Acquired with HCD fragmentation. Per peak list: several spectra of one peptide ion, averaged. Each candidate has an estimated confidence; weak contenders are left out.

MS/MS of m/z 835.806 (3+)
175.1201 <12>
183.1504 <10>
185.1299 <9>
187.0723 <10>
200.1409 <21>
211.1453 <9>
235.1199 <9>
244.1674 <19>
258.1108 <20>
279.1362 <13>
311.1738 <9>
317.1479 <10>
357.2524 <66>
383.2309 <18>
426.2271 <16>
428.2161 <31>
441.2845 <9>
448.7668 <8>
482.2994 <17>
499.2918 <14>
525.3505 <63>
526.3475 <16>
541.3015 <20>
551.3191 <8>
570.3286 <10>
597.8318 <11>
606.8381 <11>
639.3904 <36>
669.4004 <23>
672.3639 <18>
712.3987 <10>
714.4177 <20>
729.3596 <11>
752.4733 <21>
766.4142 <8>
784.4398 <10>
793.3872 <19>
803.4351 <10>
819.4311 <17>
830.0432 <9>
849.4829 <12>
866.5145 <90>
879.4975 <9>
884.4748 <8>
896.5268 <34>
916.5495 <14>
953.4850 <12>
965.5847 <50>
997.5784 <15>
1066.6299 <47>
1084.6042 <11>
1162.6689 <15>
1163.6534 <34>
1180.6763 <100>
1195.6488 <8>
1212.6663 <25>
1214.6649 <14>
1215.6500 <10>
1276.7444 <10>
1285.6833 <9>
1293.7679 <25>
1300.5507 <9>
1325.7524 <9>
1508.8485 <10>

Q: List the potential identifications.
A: {"IAKQEVNITSQINTVNLNPAPIK": "almost certain"}

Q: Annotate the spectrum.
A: 1180.68 y11, 866.51 y8, 357.25 y3, 965.58 y9, 1066.63 y10, 639.39 y6, 896.53 b8, 1163.65 y11-NH3, 1212.67 b11, 1293.77 y12, 669.40 b6, 200.14 int. AK, 752.47 y7, 258.11 int. QE, 1162.67 y11-H2O, 997.58 b9, 499.29 b9 2+, 849.48 y8-NH3, 1084.60 b10, 606.84 b11 2+, 597.83 b11-H2O 2+, 1508.85 y14, 317.15 int. TSQ, 1276.74 y12-NH3, 183.15 int. PI-CO, 570.33 b5, 1325.75 b12, 185.13 b2, 441.28 b4, 211.15 int. PI, 879.50 b8-NH3, 766.41 b7-NH3, 448.77 b8 2+, 1195.65 b11-NH3

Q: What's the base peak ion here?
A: m/z 1180.6763 corresponds to y11, i.e. the last 11 residues (NTVNLNPAPIK), charge 1+.

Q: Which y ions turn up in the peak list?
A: y3, y6, y7, y8, y9, y10, y11, y12 and y14.

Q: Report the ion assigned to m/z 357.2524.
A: At m/z 357.2524 the ion is y3, which denotes the last 3 residues (PIK), charge 1+.

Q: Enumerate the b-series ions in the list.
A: b2, b4, b5, b6, b8, b9, b10, b11 and b12.